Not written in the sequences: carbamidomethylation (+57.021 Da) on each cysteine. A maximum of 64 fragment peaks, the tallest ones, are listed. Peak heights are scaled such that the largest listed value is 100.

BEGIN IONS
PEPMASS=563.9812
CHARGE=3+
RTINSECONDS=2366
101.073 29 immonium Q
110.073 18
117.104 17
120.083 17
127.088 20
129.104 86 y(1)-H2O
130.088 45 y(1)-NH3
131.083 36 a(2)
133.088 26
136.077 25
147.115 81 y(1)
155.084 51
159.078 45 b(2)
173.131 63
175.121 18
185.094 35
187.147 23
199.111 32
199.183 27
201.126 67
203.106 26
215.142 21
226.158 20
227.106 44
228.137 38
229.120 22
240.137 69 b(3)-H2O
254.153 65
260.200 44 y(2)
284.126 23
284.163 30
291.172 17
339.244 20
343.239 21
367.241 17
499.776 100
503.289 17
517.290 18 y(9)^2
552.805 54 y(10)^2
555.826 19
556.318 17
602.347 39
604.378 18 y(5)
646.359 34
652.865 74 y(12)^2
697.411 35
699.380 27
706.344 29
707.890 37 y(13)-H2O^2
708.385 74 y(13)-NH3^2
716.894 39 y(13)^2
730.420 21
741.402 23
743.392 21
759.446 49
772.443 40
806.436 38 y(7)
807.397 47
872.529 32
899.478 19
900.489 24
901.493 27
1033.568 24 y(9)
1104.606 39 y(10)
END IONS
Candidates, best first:
- GTVQTVANLSDKSELK, secure
Chemical formula: C71H124N20O27; Explained intensity: 37%; Source protein: S41 family peptidase (RAK27_17835, A0AAW9JUJ5); Location: 351-366; Measured neutral mass: 1688.922 Da

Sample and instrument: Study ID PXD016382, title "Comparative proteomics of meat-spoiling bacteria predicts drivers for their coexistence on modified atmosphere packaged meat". Sample details: material: bacterial cells; medium: meat simulation medium; time: exponential growth phase. Enzymatic digestion was performed using trypsin. Note that the data were acquired on Q Exactive HF-X with HCD fragmentation.